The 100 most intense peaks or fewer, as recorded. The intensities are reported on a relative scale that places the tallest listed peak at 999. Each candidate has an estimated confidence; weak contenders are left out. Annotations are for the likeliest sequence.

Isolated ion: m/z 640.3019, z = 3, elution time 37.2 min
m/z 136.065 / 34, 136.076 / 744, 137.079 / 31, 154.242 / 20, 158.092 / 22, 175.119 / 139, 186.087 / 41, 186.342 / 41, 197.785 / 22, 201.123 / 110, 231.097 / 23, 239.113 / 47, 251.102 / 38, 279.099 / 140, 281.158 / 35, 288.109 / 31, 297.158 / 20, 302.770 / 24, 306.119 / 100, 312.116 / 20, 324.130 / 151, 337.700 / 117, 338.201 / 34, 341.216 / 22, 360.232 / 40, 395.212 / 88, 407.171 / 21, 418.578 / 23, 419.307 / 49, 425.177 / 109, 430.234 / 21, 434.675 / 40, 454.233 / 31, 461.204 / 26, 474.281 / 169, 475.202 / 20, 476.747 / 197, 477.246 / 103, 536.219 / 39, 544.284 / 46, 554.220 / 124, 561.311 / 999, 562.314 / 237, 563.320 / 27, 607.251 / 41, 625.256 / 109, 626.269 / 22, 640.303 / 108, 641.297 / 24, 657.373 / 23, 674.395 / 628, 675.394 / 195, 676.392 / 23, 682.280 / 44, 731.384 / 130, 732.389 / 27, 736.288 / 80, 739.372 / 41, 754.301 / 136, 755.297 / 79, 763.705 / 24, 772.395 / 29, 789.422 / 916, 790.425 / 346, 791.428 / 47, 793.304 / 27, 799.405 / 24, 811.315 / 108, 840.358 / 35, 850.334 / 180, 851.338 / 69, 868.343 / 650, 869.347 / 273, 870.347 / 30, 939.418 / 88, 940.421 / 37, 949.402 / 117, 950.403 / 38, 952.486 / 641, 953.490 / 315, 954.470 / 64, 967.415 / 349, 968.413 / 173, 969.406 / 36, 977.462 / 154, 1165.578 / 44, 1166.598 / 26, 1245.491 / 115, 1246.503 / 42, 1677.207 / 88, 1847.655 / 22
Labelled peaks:
ion	m/z
y1+	175.119
y2+	360.232
y3+	474.281
y4+	561.311
y4++	281.158
y5+	674.395
y5++	337.700
y6+	789.422
y6++	395.212
y7+	952.486
y7++	476.747
b3+	324.130
b4+	425.177
b5+	554.220
b6+	625.256
b7+	754.301
b8+	811.315
b9+	868.343
b9++	434.675
b10+	967.415
b12+	1245.491
y1-NH3+	158.092
y4-NH3+	544.284
y5-NH3+	657.373
y6-NH3+	772.395
b3-H2O+	306.119
b4-H2O+	407.171
b6-H2O+	607.251
b7-H2O+	736.288
b8-H2O+	793.304
b9-H2O+	850.334
b10-H2O+	949.402
b10-H2O++	475.202
a10+	939.418
precursor+++	640.303
internal-IS	201.123
internal-TE	231.097
internal-HT	239.113
internal-YD-CO	251.102
internal-YD	279.099
immonium Y	136.076
immonium Y M+1	137.079
y5++ M+1	338.201
y7++ M+1	477.246
y4+ M+1	562.314
y4+ M+2	563.320
y5+ M+1	675.394
y5+ M+2	676.392
y6+ M+1	790.425
y6+ M+2	791.428
b9-H2O+ M+1	851.338
b9+ M+1	869.347
b9+ M+2	870.347
a10+ M+1	940.421
b10-H2O+ M+1	950.403
y7+ M+1	953.490
b10+ M+1	968.413
b12+ M+1	1246.503
Peptide call: GEHTEAEGGVYDISNK(+57.02)R
ID confidence: 90%
Modifications: carbamidomethylation on K16
Molecular formula: C79H123N25O31
Calculated mass: 1917.8817 Da
Matched intensity: 88%
Backbone bonds with an ion: 14 of 16
Measured neutral mass: 1917.884 Da

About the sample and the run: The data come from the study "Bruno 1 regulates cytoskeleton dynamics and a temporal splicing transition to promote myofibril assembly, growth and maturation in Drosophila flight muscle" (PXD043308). The sample was prepared from Drosophila melanogaster. Recorded for this sample: material: flight muscle. Digested with trypsin. Acquired on Q Exactive HF with HCD.